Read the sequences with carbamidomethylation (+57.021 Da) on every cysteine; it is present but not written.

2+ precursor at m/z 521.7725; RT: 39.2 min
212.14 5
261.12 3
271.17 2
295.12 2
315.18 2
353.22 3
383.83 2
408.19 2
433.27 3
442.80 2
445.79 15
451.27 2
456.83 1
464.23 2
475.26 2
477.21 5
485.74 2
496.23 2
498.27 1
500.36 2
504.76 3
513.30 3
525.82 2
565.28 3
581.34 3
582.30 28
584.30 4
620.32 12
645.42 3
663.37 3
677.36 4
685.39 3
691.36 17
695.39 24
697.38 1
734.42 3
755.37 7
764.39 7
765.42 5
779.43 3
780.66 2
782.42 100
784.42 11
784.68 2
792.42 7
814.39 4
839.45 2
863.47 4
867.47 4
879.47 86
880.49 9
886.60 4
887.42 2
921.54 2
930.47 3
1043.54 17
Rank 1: YPSLMYLR
ID confidence: secure, 99%
Molecular formula: C49H75N11O12S; Theoretical neutral mass: 1041.5317 Da; Mass error: -1.2 ppm; Share of listed intensity explained: 54%; Bond coverage: 5 of 7; Protein: DUF3570 domain-containing protein (Fjoh_3759, A5FDE8); Protein positions: 120-127; Protein's organism: Flavobacterium johnsoniae; Observed mass: 1041.530 Da; Specificity: one end was not made by the enzyme; Order taken from the database: Y6-R8
Fragment ions: {"451.27": "y3", "582.30": "y4", "695.39": "y5", "782.42": "y6", "879.47": "y7", "261.12": "b2", "271.17": "y2-17", "565.28": "y4-17", "408.19": "LMY internal"}

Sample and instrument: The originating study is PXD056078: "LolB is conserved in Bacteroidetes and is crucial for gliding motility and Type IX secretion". Derived from Flavobacterium johnsoniae. Proteins were cut into peptides with trypsin. The mass spectrometer was timsTOF Pro.